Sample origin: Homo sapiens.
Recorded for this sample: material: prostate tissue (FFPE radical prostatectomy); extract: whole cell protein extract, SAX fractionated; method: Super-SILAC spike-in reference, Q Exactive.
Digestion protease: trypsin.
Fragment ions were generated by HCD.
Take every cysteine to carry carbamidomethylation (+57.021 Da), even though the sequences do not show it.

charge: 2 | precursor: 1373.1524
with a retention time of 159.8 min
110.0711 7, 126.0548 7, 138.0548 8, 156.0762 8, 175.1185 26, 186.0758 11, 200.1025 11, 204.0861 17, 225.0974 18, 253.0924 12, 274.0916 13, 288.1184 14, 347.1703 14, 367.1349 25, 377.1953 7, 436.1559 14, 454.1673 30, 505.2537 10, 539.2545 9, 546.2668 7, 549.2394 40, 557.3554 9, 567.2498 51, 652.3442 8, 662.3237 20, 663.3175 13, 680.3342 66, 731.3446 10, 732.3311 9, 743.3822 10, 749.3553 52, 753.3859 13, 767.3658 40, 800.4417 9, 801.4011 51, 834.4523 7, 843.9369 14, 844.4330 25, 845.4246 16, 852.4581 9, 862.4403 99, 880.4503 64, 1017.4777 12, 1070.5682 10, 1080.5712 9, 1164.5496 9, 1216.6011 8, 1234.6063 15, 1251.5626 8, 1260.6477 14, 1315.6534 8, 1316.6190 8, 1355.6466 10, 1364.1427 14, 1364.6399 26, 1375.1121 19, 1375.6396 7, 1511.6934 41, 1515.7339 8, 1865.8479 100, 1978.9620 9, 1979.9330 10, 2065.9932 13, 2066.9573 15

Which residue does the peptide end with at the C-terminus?
Arginine [R].

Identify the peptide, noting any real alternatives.
N[+0.9840]HNSLLSLPQEPYSFSEPAQQAMR (confident)

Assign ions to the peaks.
- 110.0711: imm(H)
- 175.1185: y1
- 200.1025: internal-AQ
- 225.0974: a2
- 253.0924: b2
- 367.1349: b3
- 377.1953: y3
- 436.1559: b4-H2O
- 454.1673: b4
- 505.2537: y4
- 539.2545: a5
- 549.2394: b5-H2O
- 567.2498: b5
- 652.3442: a6
- 662.3237: b6-H2O
- 680.3342: b6
- 749.3553: b7-H2O
- 767.3658: b7
- 801.4011: y7
- 852.4581: a8
- 862.4403: b8-H2O
- 880.4503: b8
- 1017.4777: y9
- 1164.5496: y10
- 1216.6011: b11-H2O
- 1234.6063: b11
- 1364.1427: prec-H2O 2+
- 1364.6399: prec-NH3 2+
- 1511.6934: y13
- 1865.8479: y16

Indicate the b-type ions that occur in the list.
b2, b3, b4, b5, b6, b7, b8 and b11.

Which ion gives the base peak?
m/z 1865.8479 is identified as y16, representing the last 16 residues (PQEPYSFSEPAQQAMR), charge 1+.